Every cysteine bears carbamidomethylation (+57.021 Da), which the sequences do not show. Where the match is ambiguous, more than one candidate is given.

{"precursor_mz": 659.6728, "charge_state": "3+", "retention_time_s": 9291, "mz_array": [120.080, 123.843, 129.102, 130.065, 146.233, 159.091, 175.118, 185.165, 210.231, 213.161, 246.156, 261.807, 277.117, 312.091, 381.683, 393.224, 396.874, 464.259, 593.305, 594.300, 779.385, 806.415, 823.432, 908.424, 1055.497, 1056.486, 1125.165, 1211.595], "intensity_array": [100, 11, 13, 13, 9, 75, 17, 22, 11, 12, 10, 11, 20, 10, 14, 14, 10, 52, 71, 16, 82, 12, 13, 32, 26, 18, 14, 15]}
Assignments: 175.118 = y1 | 246.156 = y2 | 393.224 = y3 | 464.259 = y4 | 593.305 = y5 | 779.385 = y6 | 908.424 = y7 | 1055.497 = y8 | 1211.595 = y10 | 213.161 = b2 | 823.432 = b8 | 381.683 = y6-NH3++ | 806.415 = b8-NH3 | 185.165 = a2 | 277.117 = int(FE) | 120.080 = imm. F | 159.091 = imm. W
Leading candidate: IVWNGPVGVFEWEAFAR (confidence 99%)
Calculated monoisotopic mass: 1975.9945 Da; Intensity explained: 81%; Bond coverage: 11 of 16; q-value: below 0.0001; From protein: Phosphoglycerate kinase 1 (PGK1, P00558); Peptide ends: one end was not made by the enzyme

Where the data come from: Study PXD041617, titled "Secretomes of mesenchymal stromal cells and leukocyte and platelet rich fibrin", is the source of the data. Sample organism: Homo sapiens. Sample details: material: L-PRF conditioned medium; extract: conditioned medium, 3 kDa ultrafiltration. Proteins were cut into peptides with trypsin. Spectra were recorded on LTQ Orbitrap Elite using HCD fragmentation.